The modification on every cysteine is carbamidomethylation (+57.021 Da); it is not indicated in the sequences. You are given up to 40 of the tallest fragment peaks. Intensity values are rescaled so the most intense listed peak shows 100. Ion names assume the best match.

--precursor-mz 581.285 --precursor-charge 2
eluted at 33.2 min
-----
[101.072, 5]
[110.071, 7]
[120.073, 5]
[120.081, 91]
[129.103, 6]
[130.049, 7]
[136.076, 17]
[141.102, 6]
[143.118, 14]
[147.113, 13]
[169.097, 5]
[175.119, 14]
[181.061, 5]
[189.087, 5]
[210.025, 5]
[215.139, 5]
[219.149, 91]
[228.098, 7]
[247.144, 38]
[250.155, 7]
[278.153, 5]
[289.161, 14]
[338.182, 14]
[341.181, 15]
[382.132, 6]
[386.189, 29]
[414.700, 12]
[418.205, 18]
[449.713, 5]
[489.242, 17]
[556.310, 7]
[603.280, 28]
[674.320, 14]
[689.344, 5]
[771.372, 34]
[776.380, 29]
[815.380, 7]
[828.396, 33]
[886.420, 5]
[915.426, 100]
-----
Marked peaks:
m/z 175.119: y1+ +R
m/z 289.161: y3+ +GG
m/z 418.205: y4+ +E
m/z 489.242: y5+ +A
m/z 603.280: y6+ +N
m/z 674.320: y7+ +A
m/z 771.372: y8+ +P
m/z 386.189: y8++
m/z 828.396: y9+ +G
m/z 414.700: y9++
m/z 915.426: y10+ +S
m/z 247.144: b2+ +VF
m/z 219.149: a2+
m/z 141.102: int. PA-CO
m/z 169.097: int. PA
m/z 120.081: Imm-F
Possible identities:
- VFSGPANAEGGR	firm, 99%
Modifications: none
Matched intensity: 72%
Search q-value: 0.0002
Neutral mass: 1160.555 Da
Order taken from the database: V1-F2

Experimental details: Cleaved with trypsin. Peptides were fragmented with HCD and the spectra were recorded on Q Exactive HF.